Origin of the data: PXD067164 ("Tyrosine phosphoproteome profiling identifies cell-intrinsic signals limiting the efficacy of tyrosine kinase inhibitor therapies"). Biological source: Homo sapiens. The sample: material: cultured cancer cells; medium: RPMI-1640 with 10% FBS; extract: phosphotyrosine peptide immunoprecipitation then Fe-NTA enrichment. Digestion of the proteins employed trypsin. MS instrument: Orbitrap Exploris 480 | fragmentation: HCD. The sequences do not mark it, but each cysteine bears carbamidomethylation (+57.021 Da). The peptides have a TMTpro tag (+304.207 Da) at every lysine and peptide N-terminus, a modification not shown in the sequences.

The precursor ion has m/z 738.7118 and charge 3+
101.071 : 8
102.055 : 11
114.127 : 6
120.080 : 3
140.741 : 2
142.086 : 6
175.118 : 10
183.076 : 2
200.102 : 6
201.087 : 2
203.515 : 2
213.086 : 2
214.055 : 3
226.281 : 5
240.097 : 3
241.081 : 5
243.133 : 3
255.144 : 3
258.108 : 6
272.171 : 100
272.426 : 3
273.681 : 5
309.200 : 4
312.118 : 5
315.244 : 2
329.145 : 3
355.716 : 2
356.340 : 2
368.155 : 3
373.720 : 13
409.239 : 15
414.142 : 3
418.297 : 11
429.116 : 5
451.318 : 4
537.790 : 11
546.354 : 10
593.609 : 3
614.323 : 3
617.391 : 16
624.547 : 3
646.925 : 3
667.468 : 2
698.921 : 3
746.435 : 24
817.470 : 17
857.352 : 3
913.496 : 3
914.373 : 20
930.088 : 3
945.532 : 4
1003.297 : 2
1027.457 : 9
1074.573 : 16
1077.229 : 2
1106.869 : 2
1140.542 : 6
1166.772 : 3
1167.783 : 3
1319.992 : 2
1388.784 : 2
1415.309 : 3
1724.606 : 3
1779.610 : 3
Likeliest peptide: LQAEAQELLGY[Phospho]QVDPR
Confidence: 99%
Mods: phosphorylation on Y11; Chemical formula: C88[13C]7H154N23[15N]2O33P; Calculated monoisotopic mass: 2213.1054 Da; Explained intensity: 68%; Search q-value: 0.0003; Neutral mass: 2213.114 Da; Order not fixed by the main ion series: Q12-D14
Fragment assignments:
101.071 : 8 [imm(Q)]
102.055 : 11 [imm(E)]
114.127 : 6 [n/a]
120.080 : 3 [n/a]
140.741 : 2 [n/a]
142.086 : 6 [n/a]
175.118 : 10 [y1]
183.076 : 2 [int(AE-H2O)]
200.102 : 6 [int(QA)]
201.087 : 2 [int(AE)]
203.515 : 2 [n/a]
213.086 : 2 [int(DP)]
214.055 : 3 [n/a]
226.281 : 5 [n/a]
240.097 : 3 [int(QE-H2O)]
241.081 : 5 [n/a]
243.133 : 3 [int(EL)]
255.144 : 3 [y2-NH3]
258.108 : 6 [int(QE)]
272.171 : 100 [y2]
272.426 : 3 [n/a]
273.681 : 5 [n/a]
309.200 : 4 [n/a]
312.118 : 5 [n/a]
315.244 : 2 [n/a]
329.145 : 3 [int(QAE)]
355.716 : 2 [n/a]
356.340 : 2 [n/a]
368.155 : 3 [n/a]
373.720 : 13 [n/a]
409.239 : 15 [n/a]
414.142 : 3 [int(LGY[Phospho])]
418.297 : 11 [b1]
429.116 : 5 [int(GY[Phospho]Q)]
451.318 : 4 [n/a]
537.790 : 11 [n/a]
546.354 : 10 [b2]
593.609 : 3 [n/a]
614.323 : 3 [y5]
617.391 : 16 [b3]
624.547 : 3 [n/a]
646.925 : 3 [n/a]
667.468 : 2 [n/a]
698.921 : 3 [n/a]
746.435 : 24 [b4]
817.470 : 17 [b5]
857.352 : 3 [y6]
913.496 : 3 [n/a]
914.373 : 20 [y7]
930.088 : 3 [n/a]
945.532 : 4 [b6]
1003.297 : 2 [n/a]
1027.457 : 9 [y8]
1074.573 : 16 [b7]
1077.229 : 2 [n/a]
1106.869 : 2 [n/a]
1140.542 : 6 [y9]
1166.772 : 3 [n/a]
1167.783 : 3 [n/a]
1319.992 : 2 [n/a]
1388.784 : 2 [n/a]
1415.309 : 3 [n/a]
1724.606 : 3 [n/a]
1779.610 : 3 [n/a]